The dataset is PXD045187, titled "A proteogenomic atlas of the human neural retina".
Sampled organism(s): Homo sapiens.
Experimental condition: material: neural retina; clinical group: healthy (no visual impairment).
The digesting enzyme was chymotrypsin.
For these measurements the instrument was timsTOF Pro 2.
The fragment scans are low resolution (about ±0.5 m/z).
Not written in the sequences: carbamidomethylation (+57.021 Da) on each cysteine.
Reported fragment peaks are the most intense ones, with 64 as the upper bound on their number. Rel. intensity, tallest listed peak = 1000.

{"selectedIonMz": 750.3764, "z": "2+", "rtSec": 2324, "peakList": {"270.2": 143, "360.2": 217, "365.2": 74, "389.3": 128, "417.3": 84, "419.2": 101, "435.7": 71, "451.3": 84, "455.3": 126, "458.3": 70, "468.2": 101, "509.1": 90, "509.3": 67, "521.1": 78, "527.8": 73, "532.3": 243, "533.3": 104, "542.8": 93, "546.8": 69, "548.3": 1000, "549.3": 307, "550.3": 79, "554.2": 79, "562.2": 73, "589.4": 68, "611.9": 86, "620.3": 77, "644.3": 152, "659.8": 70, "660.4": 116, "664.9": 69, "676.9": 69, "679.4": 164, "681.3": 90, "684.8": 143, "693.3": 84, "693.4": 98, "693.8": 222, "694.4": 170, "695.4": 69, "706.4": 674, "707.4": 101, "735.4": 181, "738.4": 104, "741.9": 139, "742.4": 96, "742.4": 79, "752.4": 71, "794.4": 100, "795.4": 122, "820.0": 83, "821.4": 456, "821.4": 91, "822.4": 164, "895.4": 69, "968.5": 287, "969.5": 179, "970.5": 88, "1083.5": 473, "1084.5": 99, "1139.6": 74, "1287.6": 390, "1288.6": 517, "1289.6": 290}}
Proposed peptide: IVGFDFDGTPRLY
Confidence: 0.99
PTMs: none | Chemical formula: C71H102N16O20 | Calculated monoisotopic mass: 1498.7456 Da | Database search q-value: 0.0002 | Species: Homo sapiens | Precursor neutral mass: 1498.738 Da | Residues the ladder does not order: G8-T9, R11-Y13
Interpreted peaks:
270.2	b3
389.3	a4
417.3	b4
451.3	y3
532.3	b5
533.3	b5+i
548.3	y4
549.3	y4+i
644.3	y11²⁺
679.4	b6
693.8	y12²⁺
706.4	y6
707.4	y6+i
794.4	b7
821.4	y7
968.5	y8
969.5	y8+i
1083.5	y9
1084.5	y9+i
1287.6	y11